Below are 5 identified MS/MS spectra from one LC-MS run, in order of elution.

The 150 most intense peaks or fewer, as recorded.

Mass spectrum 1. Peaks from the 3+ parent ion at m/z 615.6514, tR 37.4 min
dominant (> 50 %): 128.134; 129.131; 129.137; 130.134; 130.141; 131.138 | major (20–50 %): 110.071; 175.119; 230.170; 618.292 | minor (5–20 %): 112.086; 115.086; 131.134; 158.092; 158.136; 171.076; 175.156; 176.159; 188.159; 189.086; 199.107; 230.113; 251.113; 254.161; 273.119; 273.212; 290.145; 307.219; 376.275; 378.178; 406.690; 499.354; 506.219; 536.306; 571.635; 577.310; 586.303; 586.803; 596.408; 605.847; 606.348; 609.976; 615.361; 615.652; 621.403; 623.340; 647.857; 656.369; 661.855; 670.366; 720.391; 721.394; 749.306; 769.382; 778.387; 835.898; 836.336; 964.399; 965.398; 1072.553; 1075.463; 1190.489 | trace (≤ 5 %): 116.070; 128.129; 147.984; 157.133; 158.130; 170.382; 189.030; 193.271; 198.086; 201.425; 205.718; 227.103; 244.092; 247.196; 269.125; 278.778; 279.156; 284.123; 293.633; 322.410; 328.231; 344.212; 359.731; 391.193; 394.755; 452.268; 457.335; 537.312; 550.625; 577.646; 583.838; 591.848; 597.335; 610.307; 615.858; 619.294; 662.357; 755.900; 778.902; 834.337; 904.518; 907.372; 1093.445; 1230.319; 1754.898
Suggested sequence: (tmt)-LRRPEGASNESERD
Assignment confidence: 99%
Chemical formula: C71[13C]4H126N25[15N]O28; Monoisotopic mass: 1843.9339 Da; Mass error: -0.9 ppm
Labelled peaks: [(112.086, "imm. R-NH3"), (128.129, "reporter"), (128.134, "reporter"), (129.131, "reporter"), (129.137, "reporter"), (130.134, "reporter"), (130.141, "reporter"), (131.134, "reporter"), (131.138, "reporter"), (230.170, "cleaved tag"), (273.119, "y2-NH3"), (290.145, "y2"), (328.231, "b3 2+"), (499.354, "b2"), (506.219, "y4"), (597.335, "b9-NH3 2+"), (605.847, "b9 2+"), (606.348, "b9 2+ 13C"), (609.976, "parent-NH3 3+"), (610.307, "parent-NH3 3+ 13C"), (615.652, "parent 3+"), (661.855, "b10-NH3 2+"), (662.357, "b10-NH3 2+ 13C"), (670.366, "b10 2+"), (749.306, "y6"), (836.336, "y7"), (907.372, "y8"), (964.399, "y9"), (965.398, "y9 13C"), (1093.445, "y10"), (1190.489, "y11")]

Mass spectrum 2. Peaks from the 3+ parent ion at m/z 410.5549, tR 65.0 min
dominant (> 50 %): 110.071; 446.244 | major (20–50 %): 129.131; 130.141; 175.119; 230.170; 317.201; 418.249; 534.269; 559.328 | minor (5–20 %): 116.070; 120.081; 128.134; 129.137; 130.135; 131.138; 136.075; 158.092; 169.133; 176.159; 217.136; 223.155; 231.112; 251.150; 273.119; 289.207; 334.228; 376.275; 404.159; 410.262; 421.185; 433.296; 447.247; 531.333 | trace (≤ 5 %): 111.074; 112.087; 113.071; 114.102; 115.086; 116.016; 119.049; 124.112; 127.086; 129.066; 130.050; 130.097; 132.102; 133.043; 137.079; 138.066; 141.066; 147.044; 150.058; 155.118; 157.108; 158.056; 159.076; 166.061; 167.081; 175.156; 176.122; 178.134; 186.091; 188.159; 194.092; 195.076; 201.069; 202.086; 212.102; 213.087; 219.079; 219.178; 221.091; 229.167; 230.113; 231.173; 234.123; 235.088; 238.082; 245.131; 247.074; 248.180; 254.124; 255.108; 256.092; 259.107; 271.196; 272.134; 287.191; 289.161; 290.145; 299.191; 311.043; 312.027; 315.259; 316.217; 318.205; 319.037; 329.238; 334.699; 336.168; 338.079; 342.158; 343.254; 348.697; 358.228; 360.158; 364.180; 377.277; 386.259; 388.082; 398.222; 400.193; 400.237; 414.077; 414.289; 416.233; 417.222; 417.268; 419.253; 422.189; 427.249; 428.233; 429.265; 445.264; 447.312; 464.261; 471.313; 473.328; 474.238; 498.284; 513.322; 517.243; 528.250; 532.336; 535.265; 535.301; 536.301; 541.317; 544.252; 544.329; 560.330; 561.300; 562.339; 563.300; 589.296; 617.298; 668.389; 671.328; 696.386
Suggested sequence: (tmt)-SELHLMDR
Assignment confidence: 99%
Chemical formula: C49[13C]4H89N14[15N]O16S; Monoisotopic mass: 1228.6437 Da; Mass error: -0.7 ppm
Labelled peaks: [(110.071, "imm. H"), (111.074, "imm. H 13C"), (112.087, "imm. R-NH3"), (128.134, "reporter"), (129.131, "reporter"), (129.137, "reporter"), (130.135, "reporter"), (130.141, "reporter"), (131.138, "reporter"), (157.108, "y1-H2O"), (158.092, "y1-NH3"), (175.119, "y1"), (176.122, "y1 13C"), (217.136, "LM-CO internal"), (219.079, "MD-CO internal"), (223.155, "LH-CO internal"), (230.170, "cleaved tag"), (231.173, "cleaved tag 13C"), (245.131, "LM internal"), (247.074, "MD internal"), (251.150, "LH internal"), (272.134, "y2-H2O"), (273.119, "y2-NH3"), (289.207, "a1"), (290.145, "y2"), (317.201, "b1"), (318.205, "b1 13C"), (336.168, "y5 2+"), (348.697, "b4 2+"), (360.158, "LMD internal"), (404.159, "y3-NH3"), (418.249, "a2"), (419.253, "a2 13C"), (421.185, "y3"), (422.189, "y3 13C"), (428.233, "b2-H2O"), (446.244, "b2"), (447.247, "b2 13C"), (517.243, "y4-NH3"), (531.333, "a3"), (532.336, "a3 13C"), (534.269, "y4"), (541.317, "b3-H2O"), (559.328, "b3"), (560.330, "b3 13C"), (668.389, "a4"), (671.328, "y5"), (696.386, "b4")]

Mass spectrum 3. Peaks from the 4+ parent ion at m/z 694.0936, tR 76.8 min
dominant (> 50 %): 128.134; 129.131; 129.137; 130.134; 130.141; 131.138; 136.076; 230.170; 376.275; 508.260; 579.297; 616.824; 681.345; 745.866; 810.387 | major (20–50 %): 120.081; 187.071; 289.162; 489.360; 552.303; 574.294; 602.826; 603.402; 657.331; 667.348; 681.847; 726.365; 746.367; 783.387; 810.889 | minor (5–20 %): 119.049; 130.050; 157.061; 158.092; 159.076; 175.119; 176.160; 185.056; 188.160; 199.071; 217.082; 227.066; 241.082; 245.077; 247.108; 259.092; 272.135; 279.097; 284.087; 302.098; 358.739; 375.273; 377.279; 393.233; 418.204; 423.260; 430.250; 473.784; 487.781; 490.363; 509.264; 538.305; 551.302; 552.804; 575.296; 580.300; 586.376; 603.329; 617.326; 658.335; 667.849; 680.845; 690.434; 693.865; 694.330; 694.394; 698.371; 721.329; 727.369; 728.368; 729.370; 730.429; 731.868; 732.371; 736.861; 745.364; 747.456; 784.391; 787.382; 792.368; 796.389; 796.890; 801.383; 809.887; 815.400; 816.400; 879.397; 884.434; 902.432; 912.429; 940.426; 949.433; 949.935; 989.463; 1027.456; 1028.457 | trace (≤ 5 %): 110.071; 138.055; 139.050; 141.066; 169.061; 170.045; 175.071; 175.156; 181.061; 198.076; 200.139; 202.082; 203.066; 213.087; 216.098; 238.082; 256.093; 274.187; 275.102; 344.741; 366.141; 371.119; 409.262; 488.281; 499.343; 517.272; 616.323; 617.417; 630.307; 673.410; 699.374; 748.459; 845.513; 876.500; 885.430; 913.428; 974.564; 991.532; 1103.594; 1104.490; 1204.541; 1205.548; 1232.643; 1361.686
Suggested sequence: (tmt)-K(tmt)EEEEEEEEYDEGSNLK(tmt)
Assignment confidence: 99%
Chemical formula: C109[13C]12H188N23[15N]3O47; Monoisotopic mass: 2772.3434 Da; Mass error: +0.7 ppm
Labelled peaks: [(128.134, "reporter"), (129.131, "reporter"), (129.137, "reporter"), (130.134, "reporter"), (130.141, "reporter"), (131.138, "reporter"), (136.076, "imm. Y"), (159.076, "EG-CO internal"), (169.061, "EG-H2O internal"), (187.071, "EG internal"), (202.082, "SN internal"), (217.082, "DE-CO internal"), (227.066, "DE-H2O internal"), (230.170, "cleaved tag"), (241.082, "EE-H2O internal"), (245.077, "DE internal"), (259.092, "EE internal"), (279.097, "YD internal"), (284.087, "DEG-H2O internal"), (302.098, "DEG internal"), (358.739, "b2 2+"), (376.275, "y1"), (377.279, "y1 13C"), (423.260, "b3 2+"), (487.781, "b4 2+"), (488.281, "b4 2+ 13C"), (489.360, "y2"), (490.363, "y2 13C"), (552.303, "b5 2+"), (552.804, "b5 2+ 13C"), (586.376, "y3-NH3"), (603.402, "y3"), (616.824, "b6 2+"), (617.326, "b6 2+ 13C"), (673.410, "y4-NH3"), (681.345, "b7 2+"), (681.847, "b7 2+ 13C"), (690.434, "y4"), (730.429, "y5-NH3"), (736.861, "b8-H2O 2+"), (745.866, "b8 2+"), (746.367, "b8 2+ 13C"), (747.456, "y5"), (748.459, "y5 13C"), (801.383, "b9-H2O 2+"), (810.387, "b9 2+"), (810.889, "b9 2+ 13C"), (845.513, "b3"), (876.500, "y6"), (940.426, "b11-H2O 2+"), (949.433, "b11 2+"), (949.935, "b11 2+ 13C"), (974.564, "b4"), (991.532, "y7"), (1103.594, "b5"), (1232.643, "b6"), (1361.686, "b7")]

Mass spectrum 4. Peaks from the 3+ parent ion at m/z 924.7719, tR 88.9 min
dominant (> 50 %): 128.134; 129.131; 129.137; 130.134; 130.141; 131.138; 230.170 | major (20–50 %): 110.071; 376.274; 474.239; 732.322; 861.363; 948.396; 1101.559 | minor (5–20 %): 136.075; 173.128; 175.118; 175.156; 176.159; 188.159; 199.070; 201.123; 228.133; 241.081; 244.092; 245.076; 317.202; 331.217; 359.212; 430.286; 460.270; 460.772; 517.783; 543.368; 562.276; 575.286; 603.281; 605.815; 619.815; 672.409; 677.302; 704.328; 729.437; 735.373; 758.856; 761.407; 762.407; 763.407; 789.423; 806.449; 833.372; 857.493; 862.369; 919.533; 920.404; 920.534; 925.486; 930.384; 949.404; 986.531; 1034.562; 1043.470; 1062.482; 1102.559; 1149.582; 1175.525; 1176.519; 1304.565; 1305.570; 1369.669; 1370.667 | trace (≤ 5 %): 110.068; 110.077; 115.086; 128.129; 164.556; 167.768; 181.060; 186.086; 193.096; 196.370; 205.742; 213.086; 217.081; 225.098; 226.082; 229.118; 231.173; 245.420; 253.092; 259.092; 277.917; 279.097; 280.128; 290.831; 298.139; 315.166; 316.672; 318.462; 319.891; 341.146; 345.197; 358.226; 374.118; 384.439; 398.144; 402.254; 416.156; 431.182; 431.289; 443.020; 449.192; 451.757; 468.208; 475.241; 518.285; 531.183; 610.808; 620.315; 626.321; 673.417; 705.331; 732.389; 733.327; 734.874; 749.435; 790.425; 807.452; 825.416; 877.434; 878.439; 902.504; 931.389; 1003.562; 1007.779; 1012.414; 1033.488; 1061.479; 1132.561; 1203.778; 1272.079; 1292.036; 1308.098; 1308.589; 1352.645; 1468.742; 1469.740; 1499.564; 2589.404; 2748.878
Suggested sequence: (tmt)-EDEEESLNEVGYDDIGGC(cam)RK(tmt)
Assignment confidence: 99%
Chemical formula: C109[13C]8H184N28[15N]2O45S; Monoisotopic mass: 2771.2962 Da; Mass error: -0.8 ppm
Labelled peaks: [(128.129, "reporter"), (128.134, "reporter"), (129.131, "reporter"), (129.137, "reporter"), (130.134, "reporter"), (130.141, "reporter"), (131.138, "reporter"), (136.075, "imm. Y"), (173.128, "SL-CO internal"), (199.070, "ES-H2O internal"), (201.123, "SL internal"), (217.081, "ES internal"), (226.082, "NE-H2O internal"), (228.133, "LN internal"), (229.118, "EV internal"), (230.170, "cleaved tag"), (231.173, "cleaved tag 13C"), (241.081, "EE-H2O internal"), (244.092, "NE internal"), (245.076, "DE internal"), (259.092, "EE internal"), (279.097, "YD internal"), (315.166, "SLN internal"), (331.217, "a1"), (359.212, "b1"), (374.118, "DEE internal"), (376.274, "y1"), (431.182, "GGC(cam)R internal"), (451.757, "y6-NH3 2+"), (460.270, "y6 2+"), (460.772, "y6 2+ 13C"), (474.239, "b2"), (475.241, "b2 13C"), (517.783, "y7 2+"), (518.285, "y7 2+ 13C"), (603.281, "b3"), (704.328, "a4"), (705.331, "a4 13C"), (732.322, "b4"), (733.327, "b4 13C"), (734.874, "y11 2+"), (789.423, "y5-NH3"), (790.425, "y5-NH3 13C"), (806.449, "y5"), (807.452, "y5 13C"), (833.372, "a5"), (861.363, "b5"), (862.369, "b5 13C"), (902.504, "y6-NH3"), (919.533, "y6"), (920.404, "a6"), (920.534, "y6 13C"), (930.384, "b6-H2O"), (931.389, "b6-H2O 13C"), (948.396, "b6"), (949.404, "b6 13C"), (1033.488, "a7"), (1034.562, "y7"), (1043.470, "b7-H2O"), (1061.479, "b7"), (1132.561, "y8-NH3"), (1149.582, "y8"), (1175.525, "b8"), (1176.519, "b8 13C"), (1304.565, "b9"), (1305.570, "b9 13C"), (1352.645, "y10-NH3"), (1369.669, "y10"), (1370.667, "y10 13C"), (1468.742, "y11"), (1469.740, "y11 13C")]

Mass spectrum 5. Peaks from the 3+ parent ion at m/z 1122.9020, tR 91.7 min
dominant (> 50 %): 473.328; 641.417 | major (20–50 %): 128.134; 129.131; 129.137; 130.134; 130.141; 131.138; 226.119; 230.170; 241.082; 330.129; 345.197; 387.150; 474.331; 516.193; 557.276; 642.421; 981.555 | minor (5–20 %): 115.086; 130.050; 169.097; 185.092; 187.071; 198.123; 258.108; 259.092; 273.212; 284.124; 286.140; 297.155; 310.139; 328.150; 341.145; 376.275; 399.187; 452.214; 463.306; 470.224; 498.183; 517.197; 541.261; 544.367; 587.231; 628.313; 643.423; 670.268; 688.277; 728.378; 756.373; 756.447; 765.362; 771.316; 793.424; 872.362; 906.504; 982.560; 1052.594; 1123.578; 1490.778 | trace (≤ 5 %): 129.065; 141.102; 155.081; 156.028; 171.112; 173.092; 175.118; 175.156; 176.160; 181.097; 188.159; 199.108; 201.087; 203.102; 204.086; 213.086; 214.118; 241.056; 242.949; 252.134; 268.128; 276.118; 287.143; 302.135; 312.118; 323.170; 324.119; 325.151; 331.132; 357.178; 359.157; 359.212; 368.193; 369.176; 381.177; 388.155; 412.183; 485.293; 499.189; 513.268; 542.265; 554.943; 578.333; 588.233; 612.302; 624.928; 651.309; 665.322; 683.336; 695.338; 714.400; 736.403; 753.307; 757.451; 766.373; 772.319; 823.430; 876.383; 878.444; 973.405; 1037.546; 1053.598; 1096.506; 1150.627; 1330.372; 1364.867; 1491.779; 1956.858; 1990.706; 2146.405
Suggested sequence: (ac)-SEAGEATTTTTTTLPQAPTEAAAAAPQDPAPK(tmt)
Assignment confidence: 90%
Chemical formula: C140[13C]4H233N36[15N]O55; Monoisotopic mass: 3365.6677 Da; Mass error: +4.9 ppm
Labelled peaks: [(128.134, "reporter"), (129.065, "AG internal"), (129.131, "reporter"), (129.137, "reporter"), (130.134, "reporter"), (130.141, "reporter"), (131.138, "reporter"), (141.102, "AP-CO internal"), (155.081, "AT-H2O internal"), (169.097, "AP internal"), (171.112, "PT-CO internal"), (173.092, "AT internal"), (181.097, "PT-H2O internal"), (185.092, "DP-CO internal"), (187.071, "GE internal"), (198.123, "PQ-CO internal"), (199.108, "PT internal"), (201.087, "EA internal"), (203.102, "TT internal"), (213.086, "DP internal"), (214.118, "AAA internal"), (226.119, "PQ internal"), (230.170, "cleaved tag"), (241.082, "b2-H2O"), (258.108, "EAG internal"), (259.092, "b2"), (284.124, "DPA internal"), (297.155, "PQA internal"), (302.135, "a3"), (310.139, "PTE-H2O internal"), (312.118, "b3-H2O"), (328.150, "PTE internal"), (330.129, "b3"), (331.132, "b3 13C"), (341.145, "PQD internal"), (359.157, "a4"), (368.193, "AAPQ internal"), (376.275, "y1"), (381.177, "DPAP internal"), (387.150, "b4"), (388.155, "b4 13C"), (399.187, "APTE internal"), (412.183, "APQD internal"), (470.224, "PTEAA internal"), (473.328, "y2"), (474.331, "y2 13C"), (498.183, "b5-H2O"), (499.189, "b5-H2O 13C"), (516.193, "b5"), (517.197, "b5 13C"), (541.261, "PTEAAA internal"), (542.265, "PTEAAA internal 13C"), (544.367, "y3"), (587.231, "b6"), (588.233, "b6 13C"), (641.417, "y4"), (642.421, "y4 13C"), (643.423, "y4 13C2"), (670.268, "b7-H2O"), (688.277, "b7"), (756.447, "y5"), (757.451, "y5 13C"), (771.316, "b8-H2O"), (772.319, "b8-H2O 13C"), (872.362, "b9-H2O"), (973.405, "b10-H2O"), (981.555, "y7"), (982.560, "y7 13C"), (1052.594, "y8"), (1053.598, "y8 13C"), (1490.778, "y28 2+")]

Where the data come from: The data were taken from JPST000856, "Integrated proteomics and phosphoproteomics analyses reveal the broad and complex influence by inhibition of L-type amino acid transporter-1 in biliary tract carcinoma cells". Taxon: Homo sapiens. The sample: strain: KKU-213; material: biliary tract cancer cells; extract: whole proteome. Proteins were digested with trypsin. Spectrometer: Q Exactive.